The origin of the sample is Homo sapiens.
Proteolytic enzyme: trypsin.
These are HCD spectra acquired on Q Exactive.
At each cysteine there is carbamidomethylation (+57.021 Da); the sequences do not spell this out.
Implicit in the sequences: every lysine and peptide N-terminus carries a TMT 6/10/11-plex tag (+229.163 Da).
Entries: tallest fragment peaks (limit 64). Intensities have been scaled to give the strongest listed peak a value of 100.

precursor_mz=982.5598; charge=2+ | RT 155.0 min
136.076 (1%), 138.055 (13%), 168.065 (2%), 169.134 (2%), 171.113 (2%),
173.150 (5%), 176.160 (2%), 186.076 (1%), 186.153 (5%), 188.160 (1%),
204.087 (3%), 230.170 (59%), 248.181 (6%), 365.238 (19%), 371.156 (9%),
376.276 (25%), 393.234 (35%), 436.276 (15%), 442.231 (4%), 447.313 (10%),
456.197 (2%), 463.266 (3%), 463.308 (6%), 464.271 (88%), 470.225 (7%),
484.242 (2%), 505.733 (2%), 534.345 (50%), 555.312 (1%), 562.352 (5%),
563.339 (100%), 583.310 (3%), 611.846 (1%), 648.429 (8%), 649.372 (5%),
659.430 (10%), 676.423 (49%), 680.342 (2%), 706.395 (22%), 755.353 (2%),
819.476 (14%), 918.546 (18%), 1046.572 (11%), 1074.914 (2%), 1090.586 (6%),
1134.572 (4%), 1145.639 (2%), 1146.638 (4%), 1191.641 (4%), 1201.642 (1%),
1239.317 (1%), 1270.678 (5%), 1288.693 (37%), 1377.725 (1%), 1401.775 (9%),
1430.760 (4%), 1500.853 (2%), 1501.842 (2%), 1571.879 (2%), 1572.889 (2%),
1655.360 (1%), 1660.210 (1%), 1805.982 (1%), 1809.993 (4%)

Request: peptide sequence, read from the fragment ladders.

At charge 2+, a precursor m/z of 982.5598 gives a neutral mass of 1963.105 Da.

y series, read from the C-terminus, beginning at water plus a proton (19.018):
y1 376.276: +357.258 = K(+229.16)
y2 447.313: +71.037 = A
y3 534.345: +87.032 = S
y4 649.372: +115.027 = D
y5 706.395: +57.023 = G
y6 819.476: +113.081 = L/I
y7 918.546: +99.070 = V
y9 1090.586: +172.040 = a gap that fits D + G (order open)
y10 1191.641: +101.055 = T
y11 1288.693: +97.052 = P
y12 1401.775: +113.082 = L/I
y13 1500.853: +99.078 = V
y14 1571.879: +71.026 = A
What remains between the final y ion and the whole peptide (MH+)? 392.23 = Y with the terminal +229.16

Take a proton (1.007) as the start and read the b series from the N-terminus:
b1 393.234: +392.227 = Y with the terminal +229.16
b2 464.271: +71.037 = A
b3 563.339: +99.068 = V
b4 676.423: +113.084 = L/I
b 1046.572: +370.149 = a stretch that the mass alone does not identify
b 1145.639: +99.067 = V
b 1430.760: +285.121 = a stretch that the mass alone does not identify
Subtract the last b ion from the whole peptide (MH+, less water): 515.34 = a stretch that the mass alone does not identify

These steps get as far as YAVLPT<172.040>VLGDSAK, leaving the gaps open. Mass does not tell L from I, so L stands for either.

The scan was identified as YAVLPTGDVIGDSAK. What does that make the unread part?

GD accounts for the 172.040 gap (calc. 172.048).
The whole peptide comes to 1963.103 Da, against 1963.105 measured.

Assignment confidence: 0.99
Peak identities: Imm-Y (136.076), AV internal (171.113), intact tag (230.170), a1 (365.238), PTGD internal (371.156), y1 (376.276), b1 (393.234), a2 (436.276), y2 (447.313), b2 (464.271), PTGDV internal (470.225), y3 (534.345), b3 (563.339), PTGDVI internal (583.310), a4 (648.429), y4 (649.372), b4 (676.423), y5 (706.395), y6 (819.476), y7 (918.546), b8 (1046.572), y9 (1090.586), b9 (1145.639), y10 (1191.641), y11-18 (1270.678), y11 (1288.693), y12 (1401.775), b12 (1430.760), y13 (1500.853), y14 (1571.879), y14 iso1 (1572.889)